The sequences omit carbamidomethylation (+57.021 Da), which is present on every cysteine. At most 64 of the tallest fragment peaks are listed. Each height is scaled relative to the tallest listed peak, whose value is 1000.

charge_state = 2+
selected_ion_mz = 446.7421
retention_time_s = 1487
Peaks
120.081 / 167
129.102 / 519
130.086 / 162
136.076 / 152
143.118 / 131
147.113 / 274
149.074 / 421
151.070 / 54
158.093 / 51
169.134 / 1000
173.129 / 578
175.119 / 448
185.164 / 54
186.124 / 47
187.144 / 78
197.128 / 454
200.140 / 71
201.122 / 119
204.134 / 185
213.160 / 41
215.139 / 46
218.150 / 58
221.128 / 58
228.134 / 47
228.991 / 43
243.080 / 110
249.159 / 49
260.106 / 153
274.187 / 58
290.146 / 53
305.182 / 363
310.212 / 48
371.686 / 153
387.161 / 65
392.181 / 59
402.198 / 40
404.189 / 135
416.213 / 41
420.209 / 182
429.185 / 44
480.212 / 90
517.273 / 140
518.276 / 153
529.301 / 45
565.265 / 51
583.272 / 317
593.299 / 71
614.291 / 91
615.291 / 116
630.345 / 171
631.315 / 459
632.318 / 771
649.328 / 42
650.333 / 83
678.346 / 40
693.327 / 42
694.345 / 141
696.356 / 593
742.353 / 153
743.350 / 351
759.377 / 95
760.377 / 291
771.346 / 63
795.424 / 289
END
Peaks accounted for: {"y1": 147.113, "y2": 204.134, "y3": 305.182, "y4": 420.209, "y5": 583.272, "y6": 696.356, "y7": 795.424, "b2": 197.128, "b3": 310.212, "y1-H2O": 129.102, "y1-NH3": 130.086, "y2-H2O": 186.124, "y4-H2O": 402.198, "y5-H2O": 565.265, "y6-H2O": 678.346, "a2": 169.134, "int(IYD)": 392.181, "imm. Y": 136.076}
Possible sequences:
#1 PVIYDTGK (confident)
PTMs: none
Calculated monoisotopic mass: 891.4702 Da
Precursor mass error: -0.6 ppm
Share of listed intensity explained: 42%
Bond coverage: 7 of 7
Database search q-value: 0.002
Precursor neutral mass: 891.470 Da
Order not shown by the fragments: none

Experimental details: Sample details: organism: Metallosphaera javensis and Candidatus Micrarchaeota ARM-1; material: whole cells; treatment: co-culture with symbiont ARM-1. Protease for the digest: trypsin. Mass spectrometer Orbitrap Exploris 480, fragmentation HCD.